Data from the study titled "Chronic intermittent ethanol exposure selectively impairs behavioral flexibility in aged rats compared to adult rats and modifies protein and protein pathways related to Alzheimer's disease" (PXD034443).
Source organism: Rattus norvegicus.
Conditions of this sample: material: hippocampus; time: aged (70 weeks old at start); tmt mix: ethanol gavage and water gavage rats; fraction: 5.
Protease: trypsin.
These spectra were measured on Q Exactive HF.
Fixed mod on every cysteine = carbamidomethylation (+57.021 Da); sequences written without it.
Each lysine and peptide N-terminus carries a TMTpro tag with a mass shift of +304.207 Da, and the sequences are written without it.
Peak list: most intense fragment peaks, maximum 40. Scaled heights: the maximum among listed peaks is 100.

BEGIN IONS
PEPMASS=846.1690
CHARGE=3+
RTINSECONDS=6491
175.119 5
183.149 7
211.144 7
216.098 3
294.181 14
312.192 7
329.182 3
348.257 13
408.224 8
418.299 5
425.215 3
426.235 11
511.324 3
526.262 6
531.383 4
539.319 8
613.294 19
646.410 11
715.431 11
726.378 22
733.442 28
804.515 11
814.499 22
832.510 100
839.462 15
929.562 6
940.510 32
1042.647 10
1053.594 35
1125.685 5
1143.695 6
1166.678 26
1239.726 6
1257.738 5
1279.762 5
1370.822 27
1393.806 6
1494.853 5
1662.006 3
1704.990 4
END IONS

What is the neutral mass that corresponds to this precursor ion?
From (m/z − 1.00728) × 3 we get 2535.485 Da.

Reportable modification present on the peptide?
No, none.

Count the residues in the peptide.
It contains 20 residues.

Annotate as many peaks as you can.
y1 +R = 175.119 | y3 +SY = 425.215 | y4 +T = 526.262 | y5 +S = 613.294 | y6 +L = 726.378 | y7 +L = 839.462 | y8 +T = 940.510 | y9 +L = 1053.594 | y10 +L = 1166.678 | y11 +L = 1279.762 | y12 +N = 1393.806 | y13 +T = 1494.853 | y15 +PL = 1704.990 | b1 +L = 418.299 | b2 +I = 531.383 | b3 +D = 646.410 | b4 +S = 733.442 | b5 +V = 832.510 | b6 +P = 929.562 | b7 +L = 1042.647 | b8 +T = 1143.695 | b9 +N = 1257.738 | b10 +L = 1370.822 | b4-H2O = 715.431 | b5-H2O = 814.499 | b8-H2O = 1125.685 | b9-H2O = 1239.726 | a5 = 804.515 | int. PL-CO = 183.149 | int. PL = 211.144 | int. TN = 216.098 | int. PLT-H2O = 294.181 | int. PLT = 312.192 | int. LTN = 329.182 | int. PLTN = 426.235 | int. PLTNL = 539.319

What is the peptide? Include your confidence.
LIDSVPLTNLLLTLLSTSYR
Confidence: 99%

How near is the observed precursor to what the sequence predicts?
The calculated m/z comes out at 846.1689, for an error of +0.1 ppm.

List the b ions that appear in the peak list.
b1, b2, b3, b4, b5, b6, b7, b8, b9 and b10.